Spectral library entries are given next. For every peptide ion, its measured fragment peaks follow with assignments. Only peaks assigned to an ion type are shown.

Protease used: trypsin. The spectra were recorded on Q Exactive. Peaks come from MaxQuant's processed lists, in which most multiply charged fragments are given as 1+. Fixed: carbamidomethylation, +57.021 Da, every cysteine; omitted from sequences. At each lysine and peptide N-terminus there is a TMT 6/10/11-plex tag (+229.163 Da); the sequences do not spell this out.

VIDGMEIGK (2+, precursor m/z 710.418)
230.170 41 whole tag
301.244 12 a1
329.238 17 b1
376.276 19 y1
414.328 1 a2
433.297 13 y2
442.323 7 b2
546.382 8 y3
557.350 23 b3
614.372 4 b4
675.424 4 y4
717.418 2 a5
745.415 4 b5
806.465 2 y5
846.460 2 y6-NH3
863.486 20 y6
874.455 10 b6
987.539 4 b7
1044.562 1 b8
1091.597 11 y8
1419.829 100 parent
ID confidence: 99%

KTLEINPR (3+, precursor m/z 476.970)
157.109 3 y1-H2O
158.093 21 y1-NH3
175.119 59 y1
230.170 100 whole tag
255.145 35 y2-NH3
272.172 21 y2
369.188 10 y3-NH3
386.214 4 y3
499.299 25 y4
559.434 16 a1
587.428 9 b1
628.342 9 y5
688.476 13 b2
741.426 6 y6
773.565 17 a3
801.560 15 b3
842.474 14 y7
902.608 27 a4
930.603 86 b4
1015.693 7 a5
1043.686 8 b5
1129.735 7 a6
1157.730 21 b6
1428.893 66 parent
ID confidence: 99%

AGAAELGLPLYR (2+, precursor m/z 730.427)
136.076 16 imm(Y)
157.108 2 y1-H2O
158.092 9 y1-NH3
175.119 47 y1
183.149 20 LP-CO internal
200.103 1 GAA internal
201.087 2 AE internal
211.144 22 LP internal
230.170 63 whole tag
249.160 2 LY-CO internal
268.165 2 GLP internal
273.212 20 a1
277.154 3 LY internal
301.207 21 b1
321.155 24 y2-NH3
329.145 2 GAAE internal
330.233 3 a2
338.182 7 y2
358.228 18 b2
374.207 7 PLY internal
381.250 2 LGLP internal
401.271 13 a3
429.266 25 b3
434.240 5 y3-NH3
451.266 2 y3
472.308 6 a4
500.303 20 b4
531.292 32 y4-NH3
548.319 26 y4
601.350 11 a5
629.345 56 b5
644.377 2 y5-NH3
661.403 3 y5
714.434 4 a6
718.424 11 y6
742.429 23 b6
771.456 1 a7
781.439 2 b7-H2O
799.451 100 b7
831.508 29 y7
884.539 14 a8
894.524 1 b8-H2O
912.534 42 b8
942.538 1 y8-H2O
960.550 6 y8
1009.587 2 b9
1031.588 10 y9
1102.624 6 y10
1122.671 3 b10
1159.646 25 y11
1459.846 93 parent
ID confidence: 99%

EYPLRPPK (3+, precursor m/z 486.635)
136.076 14 imm(Y)
183.149 8 PL-CO internal
211.144 7 PL internal
230.170 76 whole tag
237.168 5 y2^2
285.694 10 y3^2
331.218 19 a1
359.213 57 b1
367.246 6 PLR internal
376.276 69 y1
473.328 69 y2
494.281 17 a2
522.276 100 b2
530.309 8 YPLR internal
552.371 5 y3-H2O
570.381 55 y3
619.328 13 b3
704.419 9 a4
709.456 13 y4-NH3
732.415 10 b4
871.488 9 b5-NH3
888.514 18 b5
919.592 3 y6-NH3
936.620 16 y6
1082.654 4 y7-NH3
1099.683 27 y7
1457.888 62 parent
ID confidence: 99%